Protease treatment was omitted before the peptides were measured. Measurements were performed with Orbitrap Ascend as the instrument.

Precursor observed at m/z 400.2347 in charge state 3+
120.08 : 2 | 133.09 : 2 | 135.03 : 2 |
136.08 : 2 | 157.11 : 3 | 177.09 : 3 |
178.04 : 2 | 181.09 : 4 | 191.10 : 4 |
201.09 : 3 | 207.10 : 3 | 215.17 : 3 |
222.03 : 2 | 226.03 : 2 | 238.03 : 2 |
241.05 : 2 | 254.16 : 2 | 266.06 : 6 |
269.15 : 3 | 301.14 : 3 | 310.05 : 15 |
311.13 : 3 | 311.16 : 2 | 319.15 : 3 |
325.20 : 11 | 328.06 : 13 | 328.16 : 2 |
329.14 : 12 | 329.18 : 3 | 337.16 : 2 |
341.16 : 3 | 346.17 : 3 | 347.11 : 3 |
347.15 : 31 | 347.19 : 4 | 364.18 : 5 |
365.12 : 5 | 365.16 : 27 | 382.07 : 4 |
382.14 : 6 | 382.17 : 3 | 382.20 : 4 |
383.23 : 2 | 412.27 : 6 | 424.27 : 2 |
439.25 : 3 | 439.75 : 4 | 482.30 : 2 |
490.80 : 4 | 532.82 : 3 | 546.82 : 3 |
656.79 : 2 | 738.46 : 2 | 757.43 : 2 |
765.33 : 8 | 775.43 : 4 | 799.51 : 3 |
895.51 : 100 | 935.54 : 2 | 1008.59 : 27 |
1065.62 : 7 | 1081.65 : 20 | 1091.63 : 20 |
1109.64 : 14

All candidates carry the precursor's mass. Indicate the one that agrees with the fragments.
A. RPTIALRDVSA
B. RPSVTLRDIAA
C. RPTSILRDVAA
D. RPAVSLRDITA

RPAVSLRDITA, choice D. Compare the matched b and y ions: 2 for A, 2 for B, 2 for C and 8 for D.

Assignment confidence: confident
Annotation: b8+ = 895.51, b9+ = 1008.59, a10+ = 1081.65, b10-H2O+ = 1091.63, b10+ = 1109.64, b3+ = 325.20, b8-NH3++ = 439.75, y2+ = 191.10, y7+ = 775.43, b8-H2O++ = 439.25, y7-H2O+ = 757.43, b2+ = 254.16, b4+ = 424.27